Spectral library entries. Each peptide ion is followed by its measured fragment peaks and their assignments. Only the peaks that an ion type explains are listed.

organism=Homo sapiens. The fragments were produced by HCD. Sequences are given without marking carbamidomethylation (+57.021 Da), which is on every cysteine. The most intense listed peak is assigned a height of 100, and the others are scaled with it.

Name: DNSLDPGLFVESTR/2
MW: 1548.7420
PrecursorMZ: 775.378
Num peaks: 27
120.081 2 immonium F
173.129 3 internal-SL-CO
175.121 1 y1
201.123 2 internal-SL
202.083 2 a2
212.067 3 b2-H2O
213.051 2 b2-NH3
230.078 27 b2
289.115 2 a3
298.141 3 internal-SLD-H2O
299.099 32 b3-H2O
316.151 11 internal-SLD
317.110 17 b3
363.200 10 y3
412.184 14 b4-H2O
413.170 3 b4-NH3
430.194 6 b4
527.210 10 b5-H2O
528.196 10 b5-NH3
545.221 13 b5
591.310 11 y5
738.379 21 y6
812.380 7 b8
908.479 3 y8
1005.538 100 y9
1120.564 25 y10
1233.643 2 y11
Probability correct: 0.99